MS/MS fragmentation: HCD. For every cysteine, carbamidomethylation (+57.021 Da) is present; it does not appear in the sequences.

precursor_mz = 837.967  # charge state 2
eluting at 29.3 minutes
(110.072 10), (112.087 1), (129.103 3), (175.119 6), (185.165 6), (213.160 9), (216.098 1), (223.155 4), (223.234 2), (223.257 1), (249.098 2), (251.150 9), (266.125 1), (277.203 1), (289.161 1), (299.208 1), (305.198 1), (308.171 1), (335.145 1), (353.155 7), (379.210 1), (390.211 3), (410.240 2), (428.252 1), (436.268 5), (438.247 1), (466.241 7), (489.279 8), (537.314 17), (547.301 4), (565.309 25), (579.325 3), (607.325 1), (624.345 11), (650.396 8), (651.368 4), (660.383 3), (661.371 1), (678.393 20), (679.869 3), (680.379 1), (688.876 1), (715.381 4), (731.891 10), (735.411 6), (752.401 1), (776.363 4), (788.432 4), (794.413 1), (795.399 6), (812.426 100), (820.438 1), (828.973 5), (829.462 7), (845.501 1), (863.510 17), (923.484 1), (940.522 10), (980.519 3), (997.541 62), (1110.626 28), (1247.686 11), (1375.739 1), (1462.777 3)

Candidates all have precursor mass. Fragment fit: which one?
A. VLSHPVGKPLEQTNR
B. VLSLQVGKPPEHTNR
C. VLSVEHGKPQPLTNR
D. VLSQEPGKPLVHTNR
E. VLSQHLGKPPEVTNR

VLSQHLGKPPEVTNR (E). The b and y ions that match come to 8 for A, 8 for B, 8 for C, 11 for D and 21 for E.

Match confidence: 99%
Peak labels: y7 812.426, y9 997.541, y10 1110.626, b5 565.309, b6 678.393, b8 863.510, a5 537.314, y11 1247.686, y11++ 624.345, y13++ 731.891, y8 940.522, immonium H 110.072, int. HL 251.150, b2 213.160, y4 489.279, a6 650.396, parent-NH3++ 829.462, int. SQH 353.155, int. LSQH 466.241, a2 185.165, b7 735.411, y1 175.119, y7-NH3 795.399, int. HLGK 436.268, y6 715.381, b5-H2O 547.301, y14++ 788.432, int. HL-CO 223.155, y3 390.211, y12-NH3++ 679.869, y9-NH3 980.519, y13 1462.777, b6-H2O 660.383, b4-H2O 410.240, b6-NH3 661.371, int. QH 266.125, y7-H2O 794.413, b4 428.252, int. SQ 216.098, b8-H2O 845.501, int. QHL 379.210, y12 1375.739, y8-NH3 923.484, int. LGK 299.208, int. HLG 308.171, immonium R-NH3 112.087, y2 289.161, int. SQH-H2O 335.145